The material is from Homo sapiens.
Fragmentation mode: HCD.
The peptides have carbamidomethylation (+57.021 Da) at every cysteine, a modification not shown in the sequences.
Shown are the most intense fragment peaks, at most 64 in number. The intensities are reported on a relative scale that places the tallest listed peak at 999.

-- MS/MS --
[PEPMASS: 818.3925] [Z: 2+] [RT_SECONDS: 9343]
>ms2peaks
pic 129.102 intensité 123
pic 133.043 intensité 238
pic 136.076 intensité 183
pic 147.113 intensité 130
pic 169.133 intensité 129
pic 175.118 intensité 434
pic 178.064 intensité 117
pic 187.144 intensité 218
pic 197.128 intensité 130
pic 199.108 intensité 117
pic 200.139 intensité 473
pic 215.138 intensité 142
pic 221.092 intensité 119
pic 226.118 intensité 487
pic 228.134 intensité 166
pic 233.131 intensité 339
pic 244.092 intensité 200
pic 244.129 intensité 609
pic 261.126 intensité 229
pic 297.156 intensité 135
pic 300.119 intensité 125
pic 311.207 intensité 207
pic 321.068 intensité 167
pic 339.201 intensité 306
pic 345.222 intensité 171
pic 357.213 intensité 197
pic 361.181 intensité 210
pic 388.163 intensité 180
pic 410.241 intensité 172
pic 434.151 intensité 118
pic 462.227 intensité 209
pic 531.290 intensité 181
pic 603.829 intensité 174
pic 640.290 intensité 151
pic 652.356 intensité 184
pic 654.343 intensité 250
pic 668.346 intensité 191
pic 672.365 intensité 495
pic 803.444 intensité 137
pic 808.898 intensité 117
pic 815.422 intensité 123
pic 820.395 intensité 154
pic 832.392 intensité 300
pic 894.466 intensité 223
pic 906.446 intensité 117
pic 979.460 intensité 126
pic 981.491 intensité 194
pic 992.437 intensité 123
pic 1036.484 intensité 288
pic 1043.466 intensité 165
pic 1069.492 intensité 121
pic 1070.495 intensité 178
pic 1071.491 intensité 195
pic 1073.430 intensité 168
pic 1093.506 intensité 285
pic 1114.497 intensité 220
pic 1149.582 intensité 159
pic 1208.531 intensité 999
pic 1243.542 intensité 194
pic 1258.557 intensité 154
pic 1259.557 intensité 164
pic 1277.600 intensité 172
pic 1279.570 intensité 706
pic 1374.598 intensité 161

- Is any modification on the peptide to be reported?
  Yes - deamidation on N6.

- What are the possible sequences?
  AATLAN(deam)GGFCPITGER - firm

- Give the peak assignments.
  * 175.12 = y1
* 361.18 = y3
* 462.23 = y4
* 672.37 = y6
* 832.39 = y7
* 979.46 = y8
* 1036.48 = y9
* 1093.51 = y10
* 1208.53 = y11
* 1279.57 = y12
* 640.29 = y12 2+
* 244.13 = b3
* 357.21 = b4
* 226.12 = b3-H2O
* 339.20 = b4-H2O
* 410.24 = b5-H2O
* 1043.47 = b11-H2O
* 187.14 = int. TL-CO
* 197.13 = int. TL-H2O
* 215.14 = int. TL
* 244.09 = int. AN(deam)G
* 133.04 = C(cam) immonium